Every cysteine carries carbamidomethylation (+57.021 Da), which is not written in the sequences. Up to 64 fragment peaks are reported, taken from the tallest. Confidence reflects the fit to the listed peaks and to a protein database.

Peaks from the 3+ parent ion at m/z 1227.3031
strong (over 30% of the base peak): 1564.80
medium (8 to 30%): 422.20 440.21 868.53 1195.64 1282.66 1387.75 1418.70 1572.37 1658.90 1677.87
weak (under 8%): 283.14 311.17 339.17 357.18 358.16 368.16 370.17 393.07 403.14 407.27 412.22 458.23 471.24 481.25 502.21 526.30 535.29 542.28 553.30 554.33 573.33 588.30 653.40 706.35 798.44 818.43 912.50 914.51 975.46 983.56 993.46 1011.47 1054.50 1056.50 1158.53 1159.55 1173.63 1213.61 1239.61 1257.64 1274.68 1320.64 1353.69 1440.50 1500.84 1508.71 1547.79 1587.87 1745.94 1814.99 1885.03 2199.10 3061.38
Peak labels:
407.27  y3 +FLK
554.33  y4 +F
653.40  y5 +V
868.53  y7 +SK
983.56  y8 +D
1195.64  y10 +PD
1282.66  y11 +S
1353.69  y12 +A
1564.80  y14 +PN
1677.87  y15 +L
357.18  b3 +ELN
458.23  b4 +T
1547.79  y14-NH3
339.17  b3-H2O
440.21  b4-H2O
553.30  b5-H2O
1054.50  b9-H2O
1239.61  b11-NH3
283.14  PNA internal
358.16  LED internal
370.17  PNAS internal
403.14  CNQ internal
471.24  LLED internal
502.21  CNQV internal
Best match: ELNTICNQVLALLEDYLLPNASPDDSKVFFLK, probability 0.90
Formula: C167H263N39O52S; Theoretical neutral mass: 3678.8855 Da; Precursor mass error: +0.5 ppm; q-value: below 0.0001; Order not fixed by the main ion series: E1-N3, I5-L17, P19-N20, P23-D24, S26-K27, F30-K32

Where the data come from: Sample species: Schistosoma mansoni. Experimental condition: material: esophageal fragment; time: adult, 45 days after mouse infection. Proteins were digested with trypsin.